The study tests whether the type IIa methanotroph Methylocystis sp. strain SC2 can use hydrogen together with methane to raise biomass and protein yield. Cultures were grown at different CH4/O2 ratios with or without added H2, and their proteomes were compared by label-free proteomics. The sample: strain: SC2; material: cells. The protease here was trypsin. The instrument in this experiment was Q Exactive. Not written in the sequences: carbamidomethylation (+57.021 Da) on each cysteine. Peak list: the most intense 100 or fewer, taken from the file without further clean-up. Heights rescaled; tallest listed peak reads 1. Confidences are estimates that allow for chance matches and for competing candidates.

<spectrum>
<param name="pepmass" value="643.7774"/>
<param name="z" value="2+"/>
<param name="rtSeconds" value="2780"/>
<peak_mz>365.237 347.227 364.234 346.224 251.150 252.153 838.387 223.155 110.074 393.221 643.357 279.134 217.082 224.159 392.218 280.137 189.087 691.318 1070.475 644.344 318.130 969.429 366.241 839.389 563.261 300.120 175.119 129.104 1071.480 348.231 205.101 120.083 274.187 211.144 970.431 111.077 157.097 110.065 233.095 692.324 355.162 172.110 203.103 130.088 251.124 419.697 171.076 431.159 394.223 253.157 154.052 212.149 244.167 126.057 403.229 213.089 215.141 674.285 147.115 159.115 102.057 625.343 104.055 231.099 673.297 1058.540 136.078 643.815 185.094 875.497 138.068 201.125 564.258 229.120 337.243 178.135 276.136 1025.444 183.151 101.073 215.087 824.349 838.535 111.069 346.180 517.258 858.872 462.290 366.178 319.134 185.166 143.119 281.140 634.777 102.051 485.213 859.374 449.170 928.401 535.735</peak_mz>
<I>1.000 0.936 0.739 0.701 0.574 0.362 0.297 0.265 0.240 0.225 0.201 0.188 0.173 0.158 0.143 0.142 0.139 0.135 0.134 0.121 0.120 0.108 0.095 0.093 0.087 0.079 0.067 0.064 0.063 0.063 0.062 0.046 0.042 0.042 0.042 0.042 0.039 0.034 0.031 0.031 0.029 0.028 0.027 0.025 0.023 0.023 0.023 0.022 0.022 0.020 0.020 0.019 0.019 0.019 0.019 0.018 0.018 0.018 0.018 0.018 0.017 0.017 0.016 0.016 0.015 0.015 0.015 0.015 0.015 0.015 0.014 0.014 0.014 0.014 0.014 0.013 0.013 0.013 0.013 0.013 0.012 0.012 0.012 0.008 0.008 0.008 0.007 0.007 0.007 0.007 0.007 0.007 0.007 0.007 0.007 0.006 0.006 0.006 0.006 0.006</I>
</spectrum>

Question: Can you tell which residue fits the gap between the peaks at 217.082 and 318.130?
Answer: Peak-to-peak difference 101.048; matches threonine (T), residue mass 101.048.

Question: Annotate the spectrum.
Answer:
y1 +R: 175.119
y2 +V: 274.187
y3 +E: 403.229
y4 +C: 563.261
y5 +Q: 691.318
y6 +F: 838.387
y6(2+): 419.697
y7 +M: 969.429
y7(2+): 485.213
y8 +T: 1070.475
b2 +SE: 217.082
b3 +T: 318.130
b4 +M: 449.170
b3-H2O: 300.120
b4-H2O: 431.159
a2: 189.087
p-H2O(2+): 634.777
M immonium: 104.055
F immonium: 120.083
b3+i: 319.134
y5+i: 692.324
y6+i: 839.389
y7+i: 970.431
y8+i: 1071.480

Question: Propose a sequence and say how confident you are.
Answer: {"SETMFQCEVR": "99%"}